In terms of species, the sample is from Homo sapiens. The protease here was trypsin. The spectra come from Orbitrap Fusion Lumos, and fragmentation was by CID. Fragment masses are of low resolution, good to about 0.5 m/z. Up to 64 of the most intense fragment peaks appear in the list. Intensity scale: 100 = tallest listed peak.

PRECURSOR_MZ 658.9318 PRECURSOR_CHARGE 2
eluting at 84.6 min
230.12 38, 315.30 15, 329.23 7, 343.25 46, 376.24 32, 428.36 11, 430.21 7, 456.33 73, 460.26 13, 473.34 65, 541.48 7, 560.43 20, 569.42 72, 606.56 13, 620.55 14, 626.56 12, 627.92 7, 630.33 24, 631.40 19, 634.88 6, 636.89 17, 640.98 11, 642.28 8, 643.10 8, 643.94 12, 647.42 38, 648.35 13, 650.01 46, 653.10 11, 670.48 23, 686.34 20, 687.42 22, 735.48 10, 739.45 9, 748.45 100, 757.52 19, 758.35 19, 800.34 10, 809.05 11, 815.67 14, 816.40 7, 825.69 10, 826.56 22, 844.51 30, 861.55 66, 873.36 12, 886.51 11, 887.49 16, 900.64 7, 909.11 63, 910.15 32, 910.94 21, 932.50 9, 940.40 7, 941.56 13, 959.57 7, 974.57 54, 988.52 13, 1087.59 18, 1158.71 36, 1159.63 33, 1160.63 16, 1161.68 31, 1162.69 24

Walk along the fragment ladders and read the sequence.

The 2+ precursor at m/z 658.9318 corresponds to a neutral mass of 1315.849 Da.

For the y series, read from the C-terminus and start from water plus a proton (19.018):
y1 376.24: +357.22 = K(+229.16)
y2 473.34: +97.10 = P
y3 560.43: +87.09 = S
y4 647.42: +86.99 = S
y5 748.45: +101.03 = T
y6 861.55: +113.10 = L/I
y7 974.57: +113.02 = L/I
Gap between the last y ion and the whole peptide (MH+): 342.29 = L/I with the terminal +229.16

The b series is read from the N-terminus and starts from a proton (1.007):
b1 343.25: +342.24 = L/I with the terminal +229.16
b2 456.33: +113.08 = L/I
b3 569.42: +113.09 = L/I
b4 670.48: +101.06 = T
b5 757.52: +87.04 = S
b6 844.51: +86.99 = S
b7 941.56: +97.05 = P
From the final b ion to the whole peptide (MH+ minus water): 357.29 = K(+229.16)

With a calculated mass of 1315.848 Da, [TMT6plex]-LLITSSPK[TMT6plex] is the matched peptide. The masses do not tell L from I, so that choice is not read from the ladders.

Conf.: 0.99
Interpreted peaks:
a1 315.30
b1 343.25
y1 376.24
a2 428.36
b2 456.33
y2 473.34
a3 541.48
y3 560.43
b3 569.42
y4-NH3 630.33
y4 647.42
y4 13C 648.35
precursor-H2O++ 650.01
b4 670.48
b5-H2O 739.45
y5 748.45
b5 757.52
b6-H2O 826.56
b6 844.51
y6 861.55
b7 941.56
y7 974.57